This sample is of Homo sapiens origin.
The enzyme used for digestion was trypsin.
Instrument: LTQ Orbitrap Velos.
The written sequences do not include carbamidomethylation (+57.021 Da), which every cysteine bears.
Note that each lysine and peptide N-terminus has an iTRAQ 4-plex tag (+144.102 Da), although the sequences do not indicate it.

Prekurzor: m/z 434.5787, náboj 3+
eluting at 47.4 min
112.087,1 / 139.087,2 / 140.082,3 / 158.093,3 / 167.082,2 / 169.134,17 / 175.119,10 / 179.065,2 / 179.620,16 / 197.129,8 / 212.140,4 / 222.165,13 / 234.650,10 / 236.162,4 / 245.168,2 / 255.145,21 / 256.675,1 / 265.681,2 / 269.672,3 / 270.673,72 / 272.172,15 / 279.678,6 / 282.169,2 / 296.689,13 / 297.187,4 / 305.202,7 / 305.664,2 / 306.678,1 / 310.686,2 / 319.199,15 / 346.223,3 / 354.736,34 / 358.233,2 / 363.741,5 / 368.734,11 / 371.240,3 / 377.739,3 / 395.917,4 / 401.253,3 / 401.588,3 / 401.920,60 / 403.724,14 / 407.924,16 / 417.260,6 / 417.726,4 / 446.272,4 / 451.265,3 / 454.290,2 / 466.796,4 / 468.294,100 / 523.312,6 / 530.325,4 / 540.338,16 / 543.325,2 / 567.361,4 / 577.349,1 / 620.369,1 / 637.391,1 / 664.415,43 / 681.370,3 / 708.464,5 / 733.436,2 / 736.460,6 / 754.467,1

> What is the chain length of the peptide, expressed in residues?
Peptide length = 10 residues.

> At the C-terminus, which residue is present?
R (arginine).

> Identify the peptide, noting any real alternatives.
{"GRLS[Phospho]PVPVPR": "firm"}

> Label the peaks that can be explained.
[(175.119, "y(1)"), (272.172, "y(2)"), (371.240, "y(3)"), (468.294, "y(4)"), (234.650, "y(4)++"), (567.361, "y(5)"), (664.415, "y(6)"), (358.233, "b(2)"), (179.620, "b(2)++"), (236.162, "b(3)++"), (417.726, "b(6)++"), (158.093, "y(1)-NH3"), (255.145, "y(2)-NH3"), (451.265, "y(4)-NH3"), (733.436, "y(7)-H3PO4"), (454.290, "b(3)-NH3"), (540.338, "b(4)-H3PO4"), (270.673, "b(4)-H3PO4++"), (637.391, "b(5)-H3PO4"), (319.199, "b(5)-H3PO4++"), (736.460, "b(6)-H3PO4"), (368.734, "b(6)-H3PO4++"), (417.260, "b(7)-H3PO4++"), (466.796, "b(8)-H3PO4++"), (401.920, "prec-H3PO4+++"), (169.134, "int. PV-CO"), (197.129, "int. PV"), (112.087, "imm. R-NH3")]

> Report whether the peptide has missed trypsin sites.
Total missed: 1 (after R2).